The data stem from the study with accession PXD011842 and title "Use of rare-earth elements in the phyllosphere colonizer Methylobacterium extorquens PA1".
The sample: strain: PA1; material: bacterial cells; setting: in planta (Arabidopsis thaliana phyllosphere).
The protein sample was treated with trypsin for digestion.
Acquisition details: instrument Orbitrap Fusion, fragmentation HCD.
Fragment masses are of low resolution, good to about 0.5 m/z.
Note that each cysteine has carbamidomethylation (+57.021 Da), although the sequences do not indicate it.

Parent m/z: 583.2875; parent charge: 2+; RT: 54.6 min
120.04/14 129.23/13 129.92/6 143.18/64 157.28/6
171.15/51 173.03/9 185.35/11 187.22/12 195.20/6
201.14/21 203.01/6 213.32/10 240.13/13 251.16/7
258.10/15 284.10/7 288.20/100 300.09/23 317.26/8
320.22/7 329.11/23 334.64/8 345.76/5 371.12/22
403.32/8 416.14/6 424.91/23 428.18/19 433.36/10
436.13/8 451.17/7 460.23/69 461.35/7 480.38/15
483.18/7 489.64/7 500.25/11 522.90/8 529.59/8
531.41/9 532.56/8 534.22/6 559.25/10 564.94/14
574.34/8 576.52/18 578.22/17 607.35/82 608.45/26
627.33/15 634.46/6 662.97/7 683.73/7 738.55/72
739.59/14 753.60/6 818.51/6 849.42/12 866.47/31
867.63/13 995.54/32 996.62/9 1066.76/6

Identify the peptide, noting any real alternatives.
1) VAEQMFGDLR	near certain

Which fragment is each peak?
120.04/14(immonium F) 129.23/13(unassigned) 129.92/6(unassigned) 143.18/64(a2+) 157.28/6(y1-H2O+)
171.15/51(b2+) 173.03/9(unassigned) 185.35/11(unassigned) 187.22/12(unassigned) 195.20/6(unassigned)
201.14/21(unassigned) 203.01/6(unassigned) 213.32/10(unassigned) 240.13/13(unassigned) 251.16/7(unassigned)
258.10/15(unassigned) 284.10/7(unassigned) 288.20/100(y2+) 300.09/23(b3+) 317.26/8(unassigned)
320.22/7(unassigned) 329.11/23(unassigned) 334.64/8(unassigned) 345.76/5(unassigned) 371.12/22(unassigned)
403.32/8(y3+) 416.14/6(unassigned) 424.91/23(y7-H2O++) 428.18/19(b4+) 433.36/10(unassigned)
436.13/8(unassigned) 451.17/7(unassigned) 460.23/69(y4+) 461.35/7(y4+ M+1) 480.38/15(unassigned)
483.18/7(unassigned) 489.64/7(unassigned) 500.25/11(unassigned) 522.90/8(unassigned) 529.59/8(unassigned)
531.41/9(unassigned) 532.56/8(unassigned) 534.22/6(unassigned) 559.25/10(b5+) 564.94/14(unassigned)
574.34/8(precursor-H2O++) 576.52/18(unassigned) 578.22/17(unassigned) 607.35/82(y5+) 608.45/26(y5+ M+1)
627.33/15(unassigned) 634.46/6(unassigned) 662.97/7(unassigned) 683.73/7(unassigned) 738.55/72(y6+)
739.59/14(y6+ M+1) 753.60/6(unassigned) 818.51/6(unassigned) 849.42/12(y7-NH3+) 866.47/31(y7+)
867.63/13(y7+ M+1) 995.54/32(y8+) 996.62/9(y8+ M+1) 1066.76/6(unassigned)

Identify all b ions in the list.
b2, b3, b4 and b5.

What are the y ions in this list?
y2, y3, y4, y5, y6, y7 and y8.